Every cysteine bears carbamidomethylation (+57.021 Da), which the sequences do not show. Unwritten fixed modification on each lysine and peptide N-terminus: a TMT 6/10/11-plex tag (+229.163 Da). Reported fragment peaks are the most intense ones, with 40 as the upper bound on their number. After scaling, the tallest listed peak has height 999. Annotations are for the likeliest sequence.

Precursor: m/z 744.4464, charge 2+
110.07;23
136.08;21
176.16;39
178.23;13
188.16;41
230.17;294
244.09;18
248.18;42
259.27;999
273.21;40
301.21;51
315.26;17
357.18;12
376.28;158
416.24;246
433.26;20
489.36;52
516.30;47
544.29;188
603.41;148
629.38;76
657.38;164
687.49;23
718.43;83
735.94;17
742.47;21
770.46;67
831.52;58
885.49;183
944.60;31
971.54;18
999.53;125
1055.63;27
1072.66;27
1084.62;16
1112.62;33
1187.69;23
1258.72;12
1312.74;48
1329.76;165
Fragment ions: 376.28 = y1 | 489.36 = y2 | 603.41 = y3 | 718.43 = y4 | 831.52 = y5 | 944.60 = y6 | 1072.66 = y7 | 1187.69 = y8 | 301.21 = b1 | 416.24 = b2 | 544.29 = b3 | 657.38 = b4 | 770.46 = b5 | 885.49 = b6 | 999.53 = b7 | 1112.62 = b8 | 1055.63 = y7-NH3 | 273.21 = a1 | 516.30 = a3 | 629.38 = a4 | 742.47 = a5 | 971.54 = a7 | 1084.62 = a8 | 735.94 = parent-NH3 2+ | 244.09 = int(DQ) | 357.18 = int(DQL) | 230.17 = cleaved tag
Proposed peptide: ADQLIDNIK
Reliability: 0.99
Could also be: none found
Theoretical neutral mass: 1486.8761 Da
Cleavages seen: 8 of 8
From protein: Aldo-keto reductase IolS (iolS, P46336)
Observed mass: 1486.878 Da

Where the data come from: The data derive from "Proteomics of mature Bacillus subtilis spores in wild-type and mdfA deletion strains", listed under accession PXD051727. The sample was prepared from Bacillus subtilis PY79. Sample details: strain: PY79; material: mature spores; extract: high pH reversed-phase peptide fraction; fraction: 4. Digestion was done with trypsin. Note that the instrument was Orbitrap Fusion.